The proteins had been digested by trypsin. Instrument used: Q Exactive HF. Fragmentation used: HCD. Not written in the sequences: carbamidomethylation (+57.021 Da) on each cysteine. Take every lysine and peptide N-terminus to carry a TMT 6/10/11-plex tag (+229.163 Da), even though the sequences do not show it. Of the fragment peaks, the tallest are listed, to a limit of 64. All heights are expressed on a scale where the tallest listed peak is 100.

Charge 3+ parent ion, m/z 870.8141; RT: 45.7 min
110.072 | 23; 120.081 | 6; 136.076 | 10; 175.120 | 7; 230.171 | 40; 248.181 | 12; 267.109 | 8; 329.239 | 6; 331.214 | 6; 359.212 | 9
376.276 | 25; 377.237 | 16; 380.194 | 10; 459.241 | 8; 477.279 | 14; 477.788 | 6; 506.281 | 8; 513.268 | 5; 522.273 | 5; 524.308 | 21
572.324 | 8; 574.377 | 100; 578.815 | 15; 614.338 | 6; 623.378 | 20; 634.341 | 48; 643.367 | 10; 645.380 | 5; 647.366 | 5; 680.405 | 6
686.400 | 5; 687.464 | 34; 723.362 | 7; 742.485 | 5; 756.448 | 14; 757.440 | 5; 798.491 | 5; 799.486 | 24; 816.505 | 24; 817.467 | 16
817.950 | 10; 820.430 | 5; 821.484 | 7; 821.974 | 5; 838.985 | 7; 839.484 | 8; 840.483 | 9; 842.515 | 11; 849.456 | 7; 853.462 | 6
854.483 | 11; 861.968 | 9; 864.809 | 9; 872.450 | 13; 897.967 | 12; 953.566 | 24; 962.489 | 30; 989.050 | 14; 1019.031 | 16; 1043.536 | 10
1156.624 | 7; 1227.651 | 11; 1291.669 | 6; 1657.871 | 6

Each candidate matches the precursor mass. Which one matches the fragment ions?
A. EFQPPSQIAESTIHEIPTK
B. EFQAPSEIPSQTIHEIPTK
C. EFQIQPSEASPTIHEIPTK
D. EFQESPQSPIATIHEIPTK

A, that is, EFQPPSQIAESTIHEIPTK. Count of matched b and y ions: 16 for A, 14 for B, 14 for C and 14 for D.

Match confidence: 0.99
Peak labels: 376.276 -> y1; 574.377 -> y3; 687.464 -> y4; 816.505 -> y5; 953.566 -> y6; 989.050 -> y16++; 359.212 -> b1; 506.281 -> b2; 634.341 -> b3; 1043.536 -> b7; 1156.624 -> b8; 1227.651 -> b9; 1657.871 -> b13; 897.967 -> b14++; 962.489 -> b15++; 1019.031 -> b16++; 798.491 -> y5-H2O; 799.486 -> y5-NH3; 864.809 -> parent-H2O+++; 267.109 -> int HE; 380.194 -> int IHE; 110.072 -> imm(H); 120.081 -> imm(F); 230.171 -> whole tag